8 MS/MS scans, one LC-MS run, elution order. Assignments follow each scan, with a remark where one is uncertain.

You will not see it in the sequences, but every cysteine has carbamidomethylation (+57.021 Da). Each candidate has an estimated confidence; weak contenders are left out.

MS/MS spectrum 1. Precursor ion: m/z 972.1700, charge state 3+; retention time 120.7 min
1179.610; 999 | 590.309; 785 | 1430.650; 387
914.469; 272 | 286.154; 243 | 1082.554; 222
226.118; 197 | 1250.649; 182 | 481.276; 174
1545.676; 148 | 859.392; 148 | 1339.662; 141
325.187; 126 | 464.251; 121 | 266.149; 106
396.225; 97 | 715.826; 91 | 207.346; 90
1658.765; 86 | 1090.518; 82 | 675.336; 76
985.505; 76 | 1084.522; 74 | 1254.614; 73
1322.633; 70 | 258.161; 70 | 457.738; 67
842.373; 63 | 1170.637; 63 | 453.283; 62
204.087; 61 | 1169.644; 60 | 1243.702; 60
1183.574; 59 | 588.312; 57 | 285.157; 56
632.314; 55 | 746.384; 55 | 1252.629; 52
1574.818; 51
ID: IGNPVPYNEGLGQPQVAPPAPAASPAASSR selected as M+1 (0.90)
Cleavages seen: 11 of 29 | Organism: Homo sapiens | Residues whose order the peaks leave open: I1-N3, P4-V5, P6-Q13, P14-V16, P21-A22, P25-R30
Peak annotations:
1179.610; 999 "y13" | 590.309; 785 "y13²⁺" | 1430.650; 387 "n/a"
914.469; 272 "y10" | 286.154; 243 "n/a" | 1082.554; 222 "y12"
226.118; 197 "int. QP" | 1250.649; 182 "y14" | 481.276; 174 "b5"
1545.676; 148 "n/a" | 859.392; 148 "n/a" | 1339.662; 141 "b13"
325.187; 126 "int. PQV" | 464.251; 121 "b5-NH3" | 266.149; 106 "int. APP"
396.225; 97 "int. LGQP" | 715.826; 91 "n/a" | 207.346; 90 "n/a"
1658.765; 86 "n/a" | 1090.518; 82 "n/a" | 675.336; 76 "y7"
985.505; 76 "y11" | 1084.522; 74 "n/a" | 1254.614; 73 "n/a"
1322.633; 70 "b13-NH3" | 258.161; 70 "n/a" | 457.738; 67 "y10²⁺"
842.373; 63 "n/a" | 1170.637; 63 "n/a" | 453.283; 62 "a5"
204.087; 61 "n/a" | 1169.644; 60 "n/a" | 1243.702; 60 "n/a"
1183.574; 59 "n/a" | 588.312; 57 "y6" | 285.157; 56 "b3"
632.314; 55 "n/a" | 746.384; 55 "y8" | 1252.629; 52 "n/a"
1574.818; 51 "y17"

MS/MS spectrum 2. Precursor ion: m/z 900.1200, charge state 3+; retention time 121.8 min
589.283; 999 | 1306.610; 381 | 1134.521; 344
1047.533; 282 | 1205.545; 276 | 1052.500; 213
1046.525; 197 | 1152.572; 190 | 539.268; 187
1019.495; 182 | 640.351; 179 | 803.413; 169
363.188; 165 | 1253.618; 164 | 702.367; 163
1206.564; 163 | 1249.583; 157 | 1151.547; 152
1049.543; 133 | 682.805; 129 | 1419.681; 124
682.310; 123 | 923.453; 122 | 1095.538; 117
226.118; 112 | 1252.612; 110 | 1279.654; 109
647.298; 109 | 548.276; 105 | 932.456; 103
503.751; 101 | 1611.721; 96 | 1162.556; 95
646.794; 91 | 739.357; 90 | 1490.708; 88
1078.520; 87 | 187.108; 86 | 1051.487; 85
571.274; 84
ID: QSKPQPDAATALAITADSETLPESEK (0.99)
Cleavages seen: 13 of 25 | Organism: Homo sapiens | Residues whose order the peaks leave open: Q1-A9, T10-A11, P22-E23, S24-K26
Peak annotations:
589.283; 999 "y5" | 1306.610; 381 "y12" | 1134.521; 344 "y10"
1047.533; 282 "n/a" | 1205.545; 276 "y11" | 1052.500; 213 "n/a"
1046.525; 197 "b21-H2O²⁺" | 1152.572; 190 "n/a" | 539.268; 187 "b11-H2O²⁺"
1019.495; 182 "y9" | 640.351; 179 "n/a" | 803.413; 169 "y7"
363.188; 165 "y3" | 1253.618; 164 "n/a" | 702.367; 163 "y6"
1206.564; 163 "n/a" | 1249.583; 157 "n/a" | 1151.547; 152 "n/a"
1049.543; 133 "n/a" | 682.805; 129 "n/a" | 1419.681; 124 "y13"
682.310; 123 "n/a" | 923.453; 122 "b9" | 1095.538; 117 "b11"
226.118; 112 "int. PQ" | 1252.612; 110 "n/a" | 1279.654; 109 "b13"
647.298; 109 "n/a" | 548.276; 105 "b11²⁺" | 932.456; 103 "y8"
503.751; 101 "b10-H2O²⁺" | 1611.721; 96 "n/a" | 1162.556; 95 "n/a"
646.794; 91 "n/a" | 739.357; 90 "n/a" | 1490.708; 88 "y14"
1078.520; 87 "b11-NH3" | 187.108; 86 "n/a" | 1051.487; 85 "n/a"
571.274; 84 "y5-H2O"

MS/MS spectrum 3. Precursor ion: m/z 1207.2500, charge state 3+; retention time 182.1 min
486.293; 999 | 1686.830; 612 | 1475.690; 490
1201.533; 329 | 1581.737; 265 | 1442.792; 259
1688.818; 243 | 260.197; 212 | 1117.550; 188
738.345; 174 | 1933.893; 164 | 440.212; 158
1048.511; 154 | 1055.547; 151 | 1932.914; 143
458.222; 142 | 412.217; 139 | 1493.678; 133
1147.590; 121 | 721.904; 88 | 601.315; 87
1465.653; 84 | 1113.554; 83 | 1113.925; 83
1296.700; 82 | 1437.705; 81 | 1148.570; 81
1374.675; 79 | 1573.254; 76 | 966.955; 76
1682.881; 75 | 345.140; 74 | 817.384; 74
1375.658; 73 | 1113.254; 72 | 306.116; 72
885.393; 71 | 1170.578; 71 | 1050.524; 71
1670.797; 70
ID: ADIGTPSNFQHIGHVGWDPNTGFDLNNLDPELK selected as M+1 (0.90)
Cleavages seen: 8 of 32 | Organism: Homo sapiens | Residues whose order the peaks leave open: A1-T5, P6-H14, V15-D18, P19-T21, G22-F23, D24-L28, P30-E31, L32-K33
Peak annotations:
486.293; 999 "y4" | 1686.830; 612 "y15" | 1475.690; 490 "b14"
1201.533; 329 "n/a" | 1581.737; 265 "n/a" | 1442.792; 259 "n/a"
1688.818; 243 "n/a" | 260.197; 212 "y2" | 1117.550; 188 "n/a"
738.345; 174 "b14²⁺" | 1933.893; 164 "n/a" | 440.212; 158 "b5-H2O"
1048.511; 154 "n/a" | 1055.547; 151 "n/a" | 1932.914; 143 "b18"
458.222; 142 "b5" | 412.217; 139 "n/a" | 1493.678; 133 "n/a"
1147.590; 121 "n/a" | 721.904; 88 "n/a" | 601.315; 87 "y5"
1465.653; 84 "n/a" | 1113.554; 83 "n/a" | 1113.925; 83 "n/a"
1296.700; 82 "n/a" | 1437.705; 81 "n/a" | 1148.570; 81 "n/a"
1374.675; 79 "y12" | 1573.254; 76 "n/a" | 966.955; 76 "b18²⁺"
1682.881; 75 "n/a" | 345.140; 74 "n/a" | 817.384; 74 "n/a"
1375.658; 73 "n/a" | 1113.254; 72 "n/a" | 306.116; 72 "n/a"
885.393; 71 "b9-H2O" | 1170.578; 71 "y10" | 1050.524; 71 "n/a"
1670.797; 70 "n/a"

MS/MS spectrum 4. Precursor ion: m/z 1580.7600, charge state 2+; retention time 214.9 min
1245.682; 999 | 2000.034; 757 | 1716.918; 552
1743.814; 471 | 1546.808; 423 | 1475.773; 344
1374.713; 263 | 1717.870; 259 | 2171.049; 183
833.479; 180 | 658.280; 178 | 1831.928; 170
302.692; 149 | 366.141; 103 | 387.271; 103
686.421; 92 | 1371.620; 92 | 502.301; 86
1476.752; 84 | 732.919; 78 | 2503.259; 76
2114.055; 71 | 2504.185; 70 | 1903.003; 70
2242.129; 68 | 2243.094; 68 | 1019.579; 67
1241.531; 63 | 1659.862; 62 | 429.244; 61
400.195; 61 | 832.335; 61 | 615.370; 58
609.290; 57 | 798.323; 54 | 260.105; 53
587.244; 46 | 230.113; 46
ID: EEAAWASSSAGNPADGLATEPESVFALDVLR (0.99)
Cleavages seen: 18 of 30 | Organism: Homo sapiens | Residues whose order the peaks leave open: E1-W5, A10-G11, G16-L17, P21-E22, S23-V24, A26-L27, V29-R31
Peak annotations:
1245.682; 999 "y11" | 2000.034; 757 "y19" | 1716.918; 552 "y16"
1743.814; 471 "n/a" | 1546.808; 423 "y14" | 1475.773; 344 "y13"
1374.713; 263 "y12" | 1717.870; 259 "n/a" | 2171.049; 183 "n/a"
833.479; 180 "y7" | 658.280; 178 "b6" | 1831.928; 170 "y17"
302.692; 149 "n/a" | 366.141; 103 "n/a" | 387.271; 103 "y3"
686.421; 92 "y6" | 1371.620; 92 "n/a" | 502.301; 86 "y4"
1476.752; 84 "n/a" | 732.919; 78 "n/a" | 2503.259; 76 "y25"
2114.055; 71 "y20" | 2504.185; 70 "n/a" | 1903.003; 70 "y18"
2242.129; 68 "y22" | 2243.094; 68 "n/a" | 1019.579; 67 "y9"
1241.531; 63 "b13-NH3" | 1659.862; 62 "n/a" | 429.244; 61 "n/a"
400.195; 61 "int. AAWA" | 832.335; 61 "b8" | 615.370; 58 "n/a"
609.290; 57 "n/a" | 798.323; 54 "n/a" | 260.105; 53 "n/a"
587.244; 46 "b5" | 230.113; 46 "n/a"

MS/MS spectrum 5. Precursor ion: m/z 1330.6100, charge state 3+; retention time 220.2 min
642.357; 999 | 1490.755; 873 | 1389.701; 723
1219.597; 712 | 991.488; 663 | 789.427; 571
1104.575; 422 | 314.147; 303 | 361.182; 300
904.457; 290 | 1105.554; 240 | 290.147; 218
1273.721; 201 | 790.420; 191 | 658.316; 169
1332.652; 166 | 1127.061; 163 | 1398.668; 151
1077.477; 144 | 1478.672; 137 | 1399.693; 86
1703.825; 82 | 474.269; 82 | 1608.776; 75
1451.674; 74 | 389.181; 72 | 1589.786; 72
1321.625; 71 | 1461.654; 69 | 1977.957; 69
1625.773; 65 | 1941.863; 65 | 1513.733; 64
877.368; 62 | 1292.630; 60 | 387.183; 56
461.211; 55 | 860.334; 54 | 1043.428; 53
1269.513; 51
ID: NQAFGMNNSLSSNIFN(+0.98)GTDGSENVTGLDLSDFPALADR (0.60); alternatively NQAFGMNNSLSSNIFNGTDGSEN(+0.98)VTGLDLSDFPALADR (0.20); alternatively NQAFGMNNSLSSNIFNGTDGSENVTGLDLSDFPALADR selected as M+1 (0.10)
Organism: Homo sapiens
Peak annotations (best match):
642.357; 999 "y6" | 1490.755; 873 "y14" | 1389.701; 723 "y13"
1219.597; 712 "y11" | 991.488; 663 "y9" | 789.427; 571 "y7"
1104.575; 422 "y10" | 314.147; 303 "b3" | 361.182; 300 "y3"
904.457; 290 "y8" | 1105.554; 240 "n/a" | 290.147; 218 "y2"
1273.721; 201 "n/a" | 790.420; 191 "n/a" | 658.316; 169 "n/a"
1332.652; 166 "n/a" | 1127.061; 163 "n/a" | 1398.668; 151 "n/a"
1077.477; 144 "b10" | 1478.672; 137 "b14" | 1399.693; 86 "n/a"
1703.825; 82 "n/a" | 474.269; 82 "y4" | 1608.776; 75 "n/a"
1451.674; 74 "n/a" | 389.181; 72 "n/a" | 1589.786; 72 "n/a"
1321.625; 71 "n/a" | 1461.654; 69 "b14-NH3" | 1977.957; 69 "n/a"
1625.773; 65 "n/a" | 1941.863; 65 "n/a" | 1513.733; 64 "y29²⁺"
877.368; 62 "b8" | 1292.630; 60 "n/a" | 387.183; 56 "n/a"
461.211; 55 "b4" | 860.334; 54 "b8-NH3" | 1043.428; 53 "n/a"
1269.513; 51 "n/a"

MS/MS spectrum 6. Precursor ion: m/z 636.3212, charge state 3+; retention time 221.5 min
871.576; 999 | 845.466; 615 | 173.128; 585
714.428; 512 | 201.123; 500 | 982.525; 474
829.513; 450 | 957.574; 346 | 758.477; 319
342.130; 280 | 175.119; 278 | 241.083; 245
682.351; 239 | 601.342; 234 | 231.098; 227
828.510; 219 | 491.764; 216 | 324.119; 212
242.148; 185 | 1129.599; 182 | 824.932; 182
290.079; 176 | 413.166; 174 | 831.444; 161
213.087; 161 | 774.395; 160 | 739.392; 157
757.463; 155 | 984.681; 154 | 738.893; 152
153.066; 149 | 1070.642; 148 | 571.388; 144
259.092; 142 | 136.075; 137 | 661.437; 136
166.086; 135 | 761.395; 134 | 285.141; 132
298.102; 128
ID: (+42.01)-DTTALSFFHMLNGAALR (0.99)
Cleavages seen: 9 of 16 | Organism: Homo sapiens | Residues whose order the peaks leave open: D1-T2, T3-A4, S6-F7, N12-L16
Peak annotations:
871.576; 999 "n/a" | 845.466; 615 "y8" | 173.128; 585 "int. LS-CO"
714.428; 512 "y7" | 201.123; 500 "int. LS" | 982.525; 474 "y9"
829.513; 450 "n/a" | 957.574; 346 "n/a" | 758.477; 319 "n/a"
342.130; 280 "b3-H2O" | 175.119; 278 "y1" | 241.083; 245 "b2-H2O"
682.351; 239 "y12²⁺" | 601.342; 234 "y6" | 231.098; 227 "a2"
828.510; 219 "n/a" | 491.764; 216 "y9²⁺" | 324.119; 212 "n/a"
242.148; 185 "n/a" | 1129.599; 182 "y10" | 824.932; 182 "y15²⁺"
290.079; 176 "n/a" | 413.166; 174 "b4-H2O" | 831.444; 161 "n/a"
213.087; 161 "n/a" | 774.395; 160 "n/a" | 739.392; 157 "y13²⁺ iso1"
757.463; 155 "n/a" | 984.681; 154 "n/a" | 738.893; 152 "y13²⁺"
153.066; 149 "n/a" | 1070.642; 148 "n/a" | 571.388; 144 "n/a"
259.092; 142 "b2" | 136.075; 137 "n/a" | 661.437; 136 "n/a"
166.086; 135 "n/a" | 761.395; 134 "n/a" | 285.141; 132 "n/a"
298.102; 128 "n/a"

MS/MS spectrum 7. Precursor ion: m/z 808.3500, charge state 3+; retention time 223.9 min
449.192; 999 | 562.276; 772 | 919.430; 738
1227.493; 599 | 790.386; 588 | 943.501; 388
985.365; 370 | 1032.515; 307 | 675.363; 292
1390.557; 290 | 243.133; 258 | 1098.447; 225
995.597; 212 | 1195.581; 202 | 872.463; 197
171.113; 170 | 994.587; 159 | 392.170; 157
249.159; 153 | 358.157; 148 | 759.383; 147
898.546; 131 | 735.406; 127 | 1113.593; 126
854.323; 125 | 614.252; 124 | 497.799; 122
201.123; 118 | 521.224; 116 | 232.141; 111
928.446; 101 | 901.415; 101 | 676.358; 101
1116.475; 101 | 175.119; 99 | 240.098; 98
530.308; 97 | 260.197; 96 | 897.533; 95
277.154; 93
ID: GQTEHDEGMLEYLEDIIGCGR selected as M+1 (0.90)
Cleavages seen: 13 of 20 | Organism: Homo sapiens | Residues whose order the peaks leave open: G1-G8
Peak annotations:
449.192; 999 "y4" | 562.276; 772 "y5" | 919.430; 738 "y8"
1227.493; 599 "b11" | 790.386; 588 "y7" | 943.501; 388 "n/a"
985.365; 370 "b9" | 1032.515; 307 "y9" | 675.363; 292 "y6"
1390.557; 290 "b12" | 243.133; 258 "int. LE" | 1098.447; 225 "b10"
995.597; 212 "n/a" | 1195.581; 202 "y10" | 872.463; 197 "n/a"
171.113; 170 "int. IG" | 994.587; 159 "n/a" | 392.170; 157 "y3"
249.159; 153 "int. YL-CO" | 358.157; 148 "n/a" | 759.383; 147 "n/a"
898.546; 131 "n/a" | 735.406; 127 "n/a" | 1113.593; 126 "n/a"
854.323; 125 "b8" | 614.252; 124 "b11²⁺" | 497.799; 122 "n/a"
201.123; 118 "n/a" | 521.224; 116 "int. YLED" | 232.141; 111 "y2"
928.446; 101 "n/a" | 901.415; 101 "y8-H2O" | 676.358; 101 "n/a"
1116.475; 101 "n/a" | 175.119; 99 "y1" | 240.098; 98 "n/a"
530.308; 97 "n/a" | 260.197; 96 "n/a" | 897.533; 95 "n/a"
277.154; 93 "int. YL"

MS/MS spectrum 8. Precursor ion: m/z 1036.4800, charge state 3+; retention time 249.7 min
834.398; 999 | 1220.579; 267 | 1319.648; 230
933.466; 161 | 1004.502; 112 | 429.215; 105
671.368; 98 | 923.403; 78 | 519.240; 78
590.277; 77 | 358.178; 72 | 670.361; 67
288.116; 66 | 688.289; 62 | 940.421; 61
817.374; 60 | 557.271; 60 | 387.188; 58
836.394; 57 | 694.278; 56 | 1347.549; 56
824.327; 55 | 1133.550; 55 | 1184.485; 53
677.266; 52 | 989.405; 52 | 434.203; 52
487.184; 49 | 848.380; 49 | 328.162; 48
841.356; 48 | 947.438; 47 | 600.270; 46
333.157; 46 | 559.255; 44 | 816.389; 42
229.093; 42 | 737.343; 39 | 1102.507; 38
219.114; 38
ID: FANTMEFVEDYLN(+0.98)NVVSEAVPFANEEK (0.35); alternatively FANTMEFVEDYLNN(+0.98)VVSEAVPFANEEK (0.30); alternatively FANTMEFVEDYLNNVVSEAVPFANEEK selected as M+1 (0.30)
Organism: Homo sapiens
Peak annotations (best match):
834.398; 999 "y7" | 1220.579; 267 "y11" | 1319.648; 230 "y12"
933.466; 161 "y8" | 1004.502; 112 "y9" | 429.215; 105 "n/a"
671.368; 98 "n/a" | 923.403; 78 "b8-NH3" | 519.240; 78 "y4"
590.277; 77 "y5" | 358.178; 72 "n/a" | 670.361; 67 "n/a"
288.116; 66 "int. SEA" | 688.289; 62 "int. PFANEE" | 940.421; 61 "b8"
817.374; 60 "y7-NH3" | 557.271; 60 "n/a" | 387.188; 58 "y3-H2O"
836.394; 57 "n/a" | 694.278; 56 "b6" | 1347.549; 56 "b11"
824.327; 55 "b7-NH3" | 1133.550; 55 "y10" | 1184.485; 53 "b10"
677.266; 52 "b6-NH3" | 989.405; 52 "n/a" | 434.203; 52 "b4"
487.184; 49 "n/a" | 848.380; 49 "n/a" | 328.162; 48 "n/a"
841.356; 48 "b7" | 947.438; 47 "n/a" | 600.270; 46 "n/a"
333.157; 46 "b3" | 559.255; 44 "n/a" | 816.389; 42 "y7-H2O"
229.093; 42 "n/a" | 737.343; 39 "y6" | 1102.507; 38 "n/a"
219.114; 38 "b2"

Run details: The sample is from Homo sapiens. Sample details: strain: OVISE; material: cultured cells; genotype: ARID1A mutant with tet-inducible wild-type ARID1A; treatment: vehicle (DMSO); time: 96 h; medium: RPMI 1640 with 10% fetal calf serum. Protease used: trypsin. Fragmented using HCD.